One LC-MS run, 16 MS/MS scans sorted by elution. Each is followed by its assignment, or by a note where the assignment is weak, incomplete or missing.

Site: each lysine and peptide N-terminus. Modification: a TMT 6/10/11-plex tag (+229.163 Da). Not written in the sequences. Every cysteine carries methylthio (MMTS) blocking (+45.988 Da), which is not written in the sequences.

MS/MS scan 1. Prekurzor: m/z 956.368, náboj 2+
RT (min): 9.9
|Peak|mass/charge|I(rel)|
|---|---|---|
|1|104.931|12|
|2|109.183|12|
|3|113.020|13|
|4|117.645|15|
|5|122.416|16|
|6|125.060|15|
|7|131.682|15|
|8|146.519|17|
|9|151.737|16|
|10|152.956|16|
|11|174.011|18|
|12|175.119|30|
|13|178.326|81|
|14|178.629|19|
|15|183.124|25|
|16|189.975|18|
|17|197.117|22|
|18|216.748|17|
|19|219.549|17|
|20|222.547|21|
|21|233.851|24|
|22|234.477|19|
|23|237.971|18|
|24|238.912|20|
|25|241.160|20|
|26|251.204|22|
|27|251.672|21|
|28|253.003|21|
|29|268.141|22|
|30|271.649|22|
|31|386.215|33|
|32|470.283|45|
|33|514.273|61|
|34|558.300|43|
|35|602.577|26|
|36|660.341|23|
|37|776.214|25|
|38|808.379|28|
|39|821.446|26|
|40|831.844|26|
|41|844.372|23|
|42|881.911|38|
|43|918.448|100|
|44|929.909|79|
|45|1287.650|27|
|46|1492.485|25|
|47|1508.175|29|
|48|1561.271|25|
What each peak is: no ion series assigned
Potential peptides: no reliable match

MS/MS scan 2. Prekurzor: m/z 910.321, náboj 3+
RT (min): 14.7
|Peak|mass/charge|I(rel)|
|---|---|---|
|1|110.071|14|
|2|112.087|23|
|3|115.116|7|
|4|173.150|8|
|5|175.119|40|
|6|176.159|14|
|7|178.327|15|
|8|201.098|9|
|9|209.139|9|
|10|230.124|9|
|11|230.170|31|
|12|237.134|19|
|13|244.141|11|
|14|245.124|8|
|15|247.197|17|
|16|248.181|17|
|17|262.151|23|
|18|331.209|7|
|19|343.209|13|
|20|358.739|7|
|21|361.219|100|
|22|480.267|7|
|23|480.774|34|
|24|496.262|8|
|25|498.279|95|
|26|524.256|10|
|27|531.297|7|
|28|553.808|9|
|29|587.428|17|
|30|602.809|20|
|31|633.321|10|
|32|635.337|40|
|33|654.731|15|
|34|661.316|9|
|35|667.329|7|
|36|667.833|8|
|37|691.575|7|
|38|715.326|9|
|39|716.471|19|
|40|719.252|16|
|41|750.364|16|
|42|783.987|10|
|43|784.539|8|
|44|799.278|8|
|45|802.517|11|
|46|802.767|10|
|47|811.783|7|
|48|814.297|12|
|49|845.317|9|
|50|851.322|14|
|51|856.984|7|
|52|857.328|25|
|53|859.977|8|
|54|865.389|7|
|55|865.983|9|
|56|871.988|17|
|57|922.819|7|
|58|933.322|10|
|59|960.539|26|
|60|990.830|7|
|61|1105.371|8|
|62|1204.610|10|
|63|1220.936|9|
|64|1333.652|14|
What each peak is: no ion series assigned
Potential peptides: no confident match

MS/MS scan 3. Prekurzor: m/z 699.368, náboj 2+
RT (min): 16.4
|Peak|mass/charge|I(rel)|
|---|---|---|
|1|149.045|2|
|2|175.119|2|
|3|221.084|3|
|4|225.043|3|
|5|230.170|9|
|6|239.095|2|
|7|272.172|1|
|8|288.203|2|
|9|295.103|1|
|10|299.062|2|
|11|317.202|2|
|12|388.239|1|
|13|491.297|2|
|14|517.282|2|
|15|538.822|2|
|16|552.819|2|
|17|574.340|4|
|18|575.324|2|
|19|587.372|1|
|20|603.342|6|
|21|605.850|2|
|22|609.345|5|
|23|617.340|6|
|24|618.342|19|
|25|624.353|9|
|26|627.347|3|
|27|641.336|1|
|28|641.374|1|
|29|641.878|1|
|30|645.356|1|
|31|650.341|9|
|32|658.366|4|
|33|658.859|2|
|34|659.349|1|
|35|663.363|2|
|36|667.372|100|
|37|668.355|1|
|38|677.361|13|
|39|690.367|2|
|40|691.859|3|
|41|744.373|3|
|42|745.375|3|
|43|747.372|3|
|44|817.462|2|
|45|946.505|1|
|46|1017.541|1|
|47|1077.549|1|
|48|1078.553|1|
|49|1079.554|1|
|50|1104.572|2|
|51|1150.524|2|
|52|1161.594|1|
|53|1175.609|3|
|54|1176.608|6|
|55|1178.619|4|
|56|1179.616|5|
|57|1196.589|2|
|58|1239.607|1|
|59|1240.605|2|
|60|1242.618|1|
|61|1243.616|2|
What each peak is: no ion series assigned
Potential peptides: not identified

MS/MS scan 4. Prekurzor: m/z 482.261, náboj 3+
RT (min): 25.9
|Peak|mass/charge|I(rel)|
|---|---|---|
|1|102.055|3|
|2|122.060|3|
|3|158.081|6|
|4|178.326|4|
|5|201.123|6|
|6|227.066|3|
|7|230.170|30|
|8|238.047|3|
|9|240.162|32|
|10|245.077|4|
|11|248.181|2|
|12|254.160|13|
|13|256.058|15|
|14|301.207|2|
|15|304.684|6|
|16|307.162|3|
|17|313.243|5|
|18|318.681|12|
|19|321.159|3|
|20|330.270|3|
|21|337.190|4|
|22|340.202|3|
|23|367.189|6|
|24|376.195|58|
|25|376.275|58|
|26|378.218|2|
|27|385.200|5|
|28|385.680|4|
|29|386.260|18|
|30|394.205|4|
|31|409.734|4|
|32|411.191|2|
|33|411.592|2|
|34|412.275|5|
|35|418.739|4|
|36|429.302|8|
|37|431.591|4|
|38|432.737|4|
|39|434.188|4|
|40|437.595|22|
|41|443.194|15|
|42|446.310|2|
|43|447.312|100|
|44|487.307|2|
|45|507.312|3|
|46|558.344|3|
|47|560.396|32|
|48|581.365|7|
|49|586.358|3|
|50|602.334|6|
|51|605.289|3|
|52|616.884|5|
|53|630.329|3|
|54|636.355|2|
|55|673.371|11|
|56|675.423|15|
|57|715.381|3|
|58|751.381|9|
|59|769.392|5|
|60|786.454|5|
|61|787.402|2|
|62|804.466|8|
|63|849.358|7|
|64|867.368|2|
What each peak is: no ion series assigned
Potential peptides: no peptide assigned

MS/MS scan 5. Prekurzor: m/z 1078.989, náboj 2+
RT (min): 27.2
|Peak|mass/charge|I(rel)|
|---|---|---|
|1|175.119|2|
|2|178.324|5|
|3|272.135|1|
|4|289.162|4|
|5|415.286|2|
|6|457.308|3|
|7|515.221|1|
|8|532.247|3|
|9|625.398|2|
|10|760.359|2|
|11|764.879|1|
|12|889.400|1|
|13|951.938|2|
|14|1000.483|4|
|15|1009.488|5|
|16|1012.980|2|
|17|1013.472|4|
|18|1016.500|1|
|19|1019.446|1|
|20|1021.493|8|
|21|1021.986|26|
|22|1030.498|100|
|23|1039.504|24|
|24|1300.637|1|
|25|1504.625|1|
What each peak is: no ion series assigned
Potential peptides: unidentified

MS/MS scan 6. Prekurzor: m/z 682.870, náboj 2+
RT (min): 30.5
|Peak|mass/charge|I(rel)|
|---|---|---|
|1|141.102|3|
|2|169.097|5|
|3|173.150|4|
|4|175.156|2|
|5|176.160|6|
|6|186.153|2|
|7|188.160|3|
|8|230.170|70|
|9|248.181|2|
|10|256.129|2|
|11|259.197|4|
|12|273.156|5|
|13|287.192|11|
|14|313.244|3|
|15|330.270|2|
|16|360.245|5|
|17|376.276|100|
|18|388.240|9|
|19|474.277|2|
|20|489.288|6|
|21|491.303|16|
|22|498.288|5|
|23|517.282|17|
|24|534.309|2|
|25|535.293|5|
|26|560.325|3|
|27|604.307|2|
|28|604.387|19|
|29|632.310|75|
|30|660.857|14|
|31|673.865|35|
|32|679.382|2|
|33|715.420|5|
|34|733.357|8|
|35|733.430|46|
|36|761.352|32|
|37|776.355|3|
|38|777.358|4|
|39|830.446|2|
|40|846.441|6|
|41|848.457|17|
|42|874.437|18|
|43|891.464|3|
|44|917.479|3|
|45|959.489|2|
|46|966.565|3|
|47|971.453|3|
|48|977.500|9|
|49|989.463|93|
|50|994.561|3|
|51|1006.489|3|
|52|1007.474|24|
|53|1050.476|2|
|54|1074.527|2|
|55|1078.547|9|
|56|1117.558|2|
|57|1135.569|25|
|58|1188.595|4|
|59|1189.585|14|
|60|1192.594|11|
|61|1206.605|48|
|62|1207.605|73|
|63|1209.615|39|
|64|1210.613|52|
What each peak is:
376.276,y1+ +K
491.303,y2+ +D
604.387,y3+ +L
733.430,y4+ +E
848.457,y5+ +D
977.500,y6+ +E
1078.547,y7+ +T
287.192,b1+ +G
388.240,b2+ +T
517.282,b3+ +E
632.310,b4+ +D
761.352,b5+ +E
874.437,b6+ +L
989.463,b7+ +D
474.277,y2-NH3+
715.420,y4-H2O+
830.446,y5-H2O+
959.489,y6-H2O+
971.453,b7-H2O+
259.197,a1+
360.245,a2+
489.288,a3+
733.357,a5+
846.441,a6+
673.865,precursor-H2O++
230.170,tag ion
Potential peptides: {"GTEDELDK": "probable"}
Share of listed intensity explained: 61%

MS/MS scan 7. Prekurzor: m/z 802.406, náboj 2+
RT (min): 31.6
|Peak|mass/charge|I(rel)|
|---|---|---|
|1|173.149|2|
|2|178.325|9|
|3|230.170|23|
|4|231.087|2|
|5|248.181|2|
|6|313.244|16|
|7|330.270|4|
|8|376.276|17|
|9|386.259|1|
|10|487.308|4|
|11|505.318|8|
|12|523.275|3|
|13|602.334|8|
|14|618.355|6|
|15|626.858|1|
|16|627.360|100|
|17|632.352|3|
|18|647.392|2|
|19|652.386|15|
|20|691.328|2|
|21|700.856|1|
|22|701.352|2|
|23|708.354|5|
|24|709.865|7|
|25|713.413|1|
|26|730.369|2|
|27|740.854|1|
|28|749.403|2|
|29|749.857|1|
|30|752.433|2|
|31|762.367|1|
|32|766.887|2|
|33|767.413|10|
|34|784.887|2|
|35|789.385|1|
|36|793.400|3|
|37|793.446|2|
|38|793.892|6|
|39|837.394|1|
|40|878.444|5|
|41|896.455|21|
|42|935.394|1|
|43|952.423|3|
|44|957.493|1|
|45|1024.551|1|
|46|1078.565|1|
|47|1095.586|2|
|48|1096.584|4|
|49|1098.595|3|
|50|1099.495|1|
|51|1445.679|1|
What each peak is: no ion series assigned
Potential peptides: no confident match

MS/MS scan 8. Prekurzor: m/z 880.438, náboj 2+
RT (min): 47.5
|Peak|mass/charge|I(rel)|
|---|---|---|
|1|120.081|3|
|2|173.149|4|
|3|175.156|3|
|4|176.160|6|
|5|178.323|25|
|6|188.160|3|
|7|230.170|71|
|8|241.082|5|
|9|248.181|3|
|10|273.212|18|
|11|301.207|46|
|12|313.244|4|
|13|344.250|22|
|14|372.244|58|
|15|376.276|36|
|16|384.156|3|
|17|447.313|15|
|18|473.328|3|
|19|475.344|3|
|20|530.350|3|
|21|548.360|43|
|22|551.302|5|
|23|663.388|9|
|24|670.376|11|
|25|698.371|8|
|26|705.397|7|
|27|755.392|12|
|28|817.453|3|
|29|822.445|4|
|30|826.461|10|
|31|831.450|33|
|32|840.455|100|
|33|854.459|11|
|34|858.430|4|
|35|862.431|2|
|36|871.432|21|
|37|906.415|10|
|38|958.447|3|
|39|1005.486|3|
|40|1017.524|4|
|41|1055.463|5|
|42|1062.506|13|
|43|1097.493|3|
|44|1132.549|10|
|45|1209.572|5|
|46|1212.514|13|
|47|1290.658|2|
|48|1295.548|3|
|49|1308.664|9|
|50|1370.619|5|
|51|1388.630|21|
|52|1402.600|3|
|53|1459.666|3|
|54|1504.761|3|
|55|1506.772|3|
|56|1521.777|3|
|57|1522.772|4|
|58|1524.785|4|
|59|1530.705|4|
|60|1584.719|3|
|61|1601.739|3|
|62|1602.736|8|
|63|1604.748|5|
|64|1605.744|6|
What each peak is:
376.276,y1+ +K
475.344,y2+ +V
1005.486,y6+
1062.506,y7+ +G
1209.572,y8+ +F
1459.666,y10+ +SY
301.207,b1+ +A
551.302,b3+ +SY
698.371,b4+ +F
755.392,b5+ +G
273.212,a1+
670.376,a4+
831.450,precursor-H3PO4++
871.432,precursor-H2O++
120.081,imm. F
230.170,tag ion
Potential peptides: {"ASYFGAY(+79.97)DTVK": "likely"}

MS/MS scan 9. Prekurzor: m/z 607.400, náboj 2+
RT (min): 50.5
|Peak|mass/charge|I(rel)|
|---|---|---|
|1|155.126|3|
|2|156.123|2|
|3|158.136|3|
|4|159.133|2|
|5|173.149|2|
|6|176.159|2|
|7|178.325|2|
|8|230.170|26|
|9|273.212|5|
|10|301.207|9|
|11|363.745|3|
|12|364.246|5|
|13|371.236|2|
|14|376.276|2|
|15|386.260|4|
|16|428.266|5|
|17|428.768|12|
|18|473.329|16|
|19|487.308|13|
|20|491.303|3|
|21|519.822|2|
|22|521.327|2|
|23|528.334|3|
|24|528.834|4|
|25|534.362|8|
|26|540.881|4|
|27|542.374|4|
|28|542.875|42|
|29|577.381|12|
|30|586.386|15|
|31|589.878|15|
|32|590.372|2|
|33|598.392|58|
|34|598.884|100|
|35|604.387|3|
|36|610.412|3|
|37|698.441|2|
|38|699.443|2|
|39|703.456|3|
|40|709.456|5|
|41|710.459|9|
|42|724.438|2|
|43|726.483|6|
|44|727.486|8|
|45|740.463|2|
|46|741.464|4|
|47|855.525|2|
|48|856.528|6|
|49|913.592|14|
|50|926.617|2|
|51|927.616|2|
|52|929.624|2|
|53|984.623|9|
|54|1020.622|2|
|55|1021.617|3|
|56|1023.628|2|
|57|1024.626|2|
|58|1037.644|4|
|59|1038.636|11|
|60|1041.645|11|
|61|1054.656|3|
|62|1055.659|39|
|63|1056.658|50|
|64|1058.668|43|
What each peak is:
491.303,y2+ +KD
604.387,y3+ +L
703.456,y4+ +V
913.592,y6+ +PL
301.207,b1+ +A
610.412,b4+ +PLV
540.881,b6++ +LK
273.212,a1+
598.392,precursor-H2O++
598.884,precursor-NH3++
230.170,tag ion
Potential peptides: {"APLVLKD": "possible"}

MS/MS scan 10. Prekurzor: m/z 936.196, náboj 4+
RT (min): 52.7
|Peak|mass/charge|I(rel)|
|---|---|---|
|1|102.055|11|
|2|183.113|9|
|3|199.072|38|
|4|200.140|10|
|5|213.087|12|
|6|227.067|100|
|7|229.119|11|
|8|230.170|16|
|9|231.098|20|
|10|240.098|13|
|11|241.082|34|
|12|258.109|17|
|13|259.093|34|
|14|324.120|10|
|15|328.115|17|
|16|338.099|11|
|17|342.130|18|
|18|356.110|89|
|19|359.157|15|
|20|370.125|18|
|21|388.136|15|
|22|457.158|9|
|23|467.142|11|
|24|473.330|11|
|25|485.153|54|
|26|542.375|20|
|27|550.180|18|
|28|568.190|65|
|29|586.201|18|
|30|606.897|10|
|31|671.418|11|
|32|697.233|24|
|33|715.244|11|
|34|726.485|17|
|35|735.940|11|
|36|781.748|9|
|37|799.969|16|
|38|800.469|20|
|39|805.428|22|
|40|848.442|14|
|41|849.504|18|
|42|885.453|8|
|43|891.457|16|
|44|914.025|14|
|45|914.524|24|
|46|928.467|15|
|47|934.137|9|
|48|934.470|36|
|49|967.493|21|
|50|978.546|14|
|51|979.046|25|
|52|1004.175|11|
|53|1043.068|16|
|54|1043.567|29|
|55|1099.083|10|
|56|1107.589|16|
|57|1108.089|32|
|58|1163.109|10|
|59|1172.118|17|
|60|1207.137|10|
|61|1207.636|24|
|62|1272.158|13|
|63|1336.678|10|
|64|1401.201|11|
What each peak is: no ion series assigned
Potential peptides: unknown

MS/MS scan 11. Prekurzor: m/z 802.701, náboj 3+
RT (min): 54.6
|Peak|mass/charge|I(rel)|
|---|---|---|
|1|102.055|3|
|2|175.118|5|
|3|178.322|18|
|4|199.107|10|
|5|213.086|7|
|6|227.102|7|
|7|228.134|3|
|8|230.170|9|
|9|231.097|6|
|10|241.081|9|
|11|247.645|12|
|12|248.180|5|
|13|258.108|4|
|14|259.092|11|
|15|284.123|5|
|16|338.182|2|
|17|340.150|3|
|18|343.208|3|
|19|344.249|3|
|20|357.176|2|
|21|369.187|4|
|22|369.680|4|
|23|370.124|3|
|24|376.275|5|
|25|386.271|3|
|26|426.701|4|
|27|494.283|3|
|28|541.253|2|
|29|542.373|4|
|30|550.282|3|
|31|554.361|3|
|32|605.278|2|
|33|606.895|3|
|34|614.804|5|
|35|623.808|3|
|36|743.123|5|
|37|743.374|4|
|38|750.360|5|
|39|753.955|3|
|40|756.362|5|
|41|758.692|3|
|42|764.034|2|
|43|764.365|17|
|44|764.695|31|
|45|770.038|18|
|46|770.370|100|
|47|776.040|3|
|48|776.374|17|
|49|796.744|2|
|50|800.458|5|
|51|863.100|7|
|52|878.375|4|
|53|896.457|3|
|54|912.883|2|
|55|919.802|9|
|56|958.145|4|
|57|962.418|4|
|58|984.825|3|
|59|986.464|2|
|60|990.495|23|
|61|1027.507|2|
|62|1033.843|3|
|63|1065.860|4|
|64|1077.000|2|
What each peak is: no ion series assigned
Potential peptides: unassigned

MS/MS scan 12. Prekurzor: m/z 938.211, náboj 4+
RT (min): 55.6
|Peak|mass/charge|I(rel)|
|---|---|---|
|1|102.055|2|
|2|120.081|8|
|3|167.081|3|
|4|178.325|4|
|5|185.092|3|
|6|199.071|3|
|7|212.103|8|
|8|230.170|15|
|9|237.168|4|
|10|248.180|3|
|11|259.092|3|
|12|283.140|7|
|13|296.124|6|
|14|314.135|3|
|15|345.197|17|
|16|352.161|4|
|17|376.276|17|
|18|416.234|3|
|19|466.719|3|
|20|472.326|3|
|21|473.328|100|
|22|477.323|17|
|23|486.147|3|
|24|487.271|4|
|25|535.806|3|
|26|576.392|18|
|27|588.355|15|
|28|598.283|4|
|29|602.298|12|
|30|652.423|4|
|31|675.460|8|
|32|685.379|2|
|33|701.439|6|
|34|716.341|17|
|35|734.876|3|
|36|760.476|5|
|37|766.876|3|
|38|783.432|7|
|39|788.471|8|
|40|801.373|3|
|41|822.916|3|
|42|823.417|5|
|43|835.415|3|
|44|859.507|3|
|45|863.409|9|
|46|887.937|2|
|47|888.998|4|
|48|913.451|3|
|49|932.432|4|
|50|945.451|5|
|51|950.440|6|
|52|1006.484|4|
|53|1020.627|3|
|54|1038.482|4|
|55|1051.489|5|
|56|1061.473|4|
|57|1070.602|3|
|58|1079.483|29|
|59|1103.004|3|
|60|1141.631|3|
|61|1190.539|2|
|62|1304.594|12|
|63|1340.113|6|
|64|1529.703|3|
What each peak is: no ion series assigned
Potential peptides: not identified

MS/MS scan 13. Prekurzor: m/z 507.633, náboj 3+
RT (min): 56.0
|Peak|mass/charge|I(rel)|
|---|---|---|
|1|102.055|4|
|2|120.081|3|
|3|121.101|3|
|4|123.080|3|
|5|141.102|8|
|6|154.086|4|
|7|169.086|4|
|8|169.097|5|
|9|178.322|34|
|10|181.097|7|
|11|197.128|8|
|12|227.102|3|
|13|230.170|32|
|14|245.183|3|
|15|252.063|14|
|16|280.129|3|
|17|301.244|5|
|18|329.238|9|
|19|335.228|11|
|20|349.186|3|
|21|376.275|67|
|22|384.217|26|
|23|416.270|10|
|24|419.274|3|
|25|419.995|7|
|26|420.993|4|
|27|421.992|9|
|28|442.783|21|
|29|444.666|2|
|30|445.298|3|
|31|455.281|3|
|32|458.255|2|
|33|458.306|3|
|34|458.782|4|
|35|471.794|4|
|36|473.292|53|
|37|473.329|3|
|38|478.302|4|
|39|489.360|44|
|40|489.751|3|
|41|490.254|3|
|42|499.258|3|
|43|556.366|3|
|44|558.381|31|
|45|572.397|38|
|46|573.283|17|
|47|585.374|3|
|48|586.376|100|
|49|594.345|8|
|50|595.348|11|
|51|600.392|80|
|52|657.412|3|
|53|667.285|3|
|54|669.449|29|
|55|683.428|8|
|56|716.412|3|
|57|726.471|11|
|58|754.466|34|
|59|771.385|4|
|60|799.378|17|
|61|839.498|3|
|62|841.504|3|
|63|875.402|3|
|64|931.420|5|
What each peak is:
376.275,y1+ +K
489.360,y2+ +L
245.183,y2++
384.217,y4++ +PT(+79.97)
329.238,b1+ +V
416.270,b2+ +S
473.292,b3+ +G
586.376,b4+ +I
683.428,b5+ +P
754.466,b6+ +A
572.397,y3-H3PO4+
669.449,y4-H3PO4+
335.228,y4-H3PO4++
419.274,y6-H3PO4++
455.281,b3-H2O+
301.244,a1+
445.298,a3+
558.381,a4+
726.471,a6+
141.102,int(PA-CO)
169.097,int(PA)
230.170,tag ion
Potential peptides: {"VSGIPAPT(+79.97)LK": "confident"}
Share of listed intensity explained: 62%

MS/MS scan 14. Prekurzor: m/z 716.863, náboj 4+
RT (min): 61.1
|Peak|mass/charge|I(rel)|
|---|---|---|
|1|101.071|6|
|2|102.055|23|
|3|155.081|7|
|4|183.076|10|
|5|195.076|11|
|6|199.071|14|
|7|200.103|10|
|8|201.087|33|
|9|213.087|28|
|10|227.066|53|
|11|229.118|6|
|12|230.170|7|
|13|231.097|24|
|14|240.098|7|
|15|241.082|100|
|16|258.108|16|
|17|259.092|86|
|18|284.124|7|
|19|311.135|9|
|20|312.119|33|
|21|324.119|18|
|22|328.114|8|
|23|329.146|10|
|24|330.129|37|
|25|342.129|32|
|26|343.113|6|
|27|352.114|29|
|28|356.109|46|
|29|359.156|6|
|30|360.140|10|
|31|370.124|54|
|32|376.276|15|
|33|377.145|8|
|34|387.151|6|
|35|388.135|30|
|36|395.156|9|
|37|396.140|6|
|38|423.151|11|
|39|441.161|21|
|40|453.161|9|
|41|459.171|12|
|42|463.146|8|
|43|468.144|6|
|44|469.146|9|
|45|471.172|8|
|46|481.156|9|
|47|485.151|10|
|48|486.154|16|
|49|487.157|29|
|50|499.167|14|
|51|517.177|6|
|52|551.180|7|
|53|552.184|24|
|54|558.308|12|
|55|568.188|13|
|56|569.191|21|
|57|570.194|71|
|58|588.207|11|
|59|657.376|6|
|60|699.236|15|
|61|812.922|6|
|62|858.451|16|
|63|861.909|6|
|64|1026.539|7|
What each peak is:
376.276,y1+ +K
558.308,b4+
657.376,b5+ +V
858.451,b8+ +SGG
812.922,y13-NH3++
1026.539,b10-H3PO4+
102.055,imm. E
230.170,tag ion
Potential peptides: {"GGVDVSGGVS(+79.97)VPDINLGEGHM(+15.99)SVK": "unlikely", "GGVDVSGGVSVPDINLGEGHM(+15.99)S(+79.97)VK": "unlikely"}
Localization is not certain.

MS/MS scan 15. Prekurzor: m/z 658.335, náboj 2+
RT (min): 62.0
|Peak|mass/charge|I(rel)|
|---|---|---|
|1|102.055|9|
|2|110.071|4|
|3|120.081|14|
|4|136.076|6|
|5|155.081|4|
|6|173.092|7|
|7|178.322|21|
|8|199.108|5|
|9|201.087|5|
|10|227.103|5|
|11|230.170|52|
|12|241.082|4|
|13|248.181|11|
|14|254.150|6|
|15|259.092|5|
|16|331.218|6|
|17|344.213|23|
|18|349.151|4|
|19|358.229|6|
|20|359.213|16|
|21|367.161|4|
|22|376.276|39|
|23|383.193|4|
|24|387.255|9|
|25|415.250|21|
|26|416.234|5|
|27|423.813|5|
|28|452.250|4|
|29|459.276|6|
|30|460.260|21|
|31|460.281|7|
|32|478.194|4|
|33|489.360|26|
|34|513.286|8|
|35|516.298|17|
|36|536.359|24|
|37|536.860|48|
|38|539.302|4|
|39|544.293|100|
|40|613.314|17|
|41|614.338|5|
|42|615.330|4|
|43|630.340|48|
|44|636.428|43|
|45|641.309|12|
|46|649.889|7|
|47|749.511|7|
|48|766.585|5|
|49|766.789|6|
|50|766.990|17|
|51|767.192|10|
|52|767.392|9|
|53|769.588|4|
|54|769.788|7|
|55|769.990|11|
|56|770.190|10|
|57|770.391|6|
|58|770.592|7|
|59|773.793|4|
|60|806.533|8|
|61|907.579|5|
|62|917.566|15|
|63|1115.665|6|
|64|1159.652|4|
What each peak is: no ion series assigned
Potential peptides: no confident match

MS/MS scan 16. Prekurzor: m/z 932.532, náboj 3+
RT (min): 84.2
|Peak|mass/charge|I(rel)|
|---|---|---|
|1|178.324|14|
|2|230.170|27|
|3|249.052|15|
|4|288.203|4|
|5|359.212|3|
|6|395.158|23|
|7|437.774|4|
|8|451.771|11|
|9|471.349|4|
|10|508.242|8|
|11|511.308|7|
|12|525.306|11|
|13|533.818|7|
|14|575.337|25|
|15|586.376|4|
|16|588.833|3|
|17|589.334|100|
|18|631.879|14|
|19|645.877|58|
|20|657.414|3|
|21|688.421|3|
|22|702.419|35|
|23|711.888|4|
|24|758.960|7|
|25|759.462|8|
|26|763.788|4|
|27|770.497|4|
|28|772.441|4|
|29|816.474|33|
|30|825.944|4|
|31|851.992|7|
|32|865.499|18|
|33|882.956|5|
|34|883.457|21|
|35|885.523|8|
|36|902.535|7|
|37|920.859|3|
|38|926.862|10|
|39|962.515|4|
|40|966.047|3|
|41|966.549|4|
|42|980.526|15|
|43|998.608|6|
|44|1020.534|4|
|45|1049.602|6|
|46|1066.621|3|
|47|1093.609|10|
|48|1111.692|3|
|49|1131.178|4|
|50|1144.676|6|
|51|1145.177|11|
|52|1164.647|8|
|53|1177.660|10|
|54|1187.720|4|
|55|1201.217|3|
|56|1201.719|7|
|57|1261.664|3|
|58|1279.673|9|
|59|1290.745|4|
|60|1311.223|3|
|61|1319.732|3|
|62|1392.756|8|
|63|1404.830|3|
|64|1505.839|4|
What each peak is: no ion series assigned
Potential peptides: no confident match

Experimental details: Origin (species): Mus musculus. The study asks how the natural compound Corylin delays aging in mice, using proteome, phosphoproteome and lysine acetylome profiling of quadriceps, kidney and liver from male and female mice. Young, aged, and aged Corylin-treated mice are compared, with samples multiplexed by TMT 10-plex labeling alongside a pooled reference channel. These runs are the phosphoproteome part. The sample: strain: C57BL/6J; material: quadriceps muscle; extract: TiO2 phosphopeptide enrichment (acetyl-lysine flow-through); sex: male; mixed groups: young, aged, aged + Corylin, pooled reference. Proteolytic enzyme: trypsin. These spectra were measured on Orbitrap Fusion Lumos.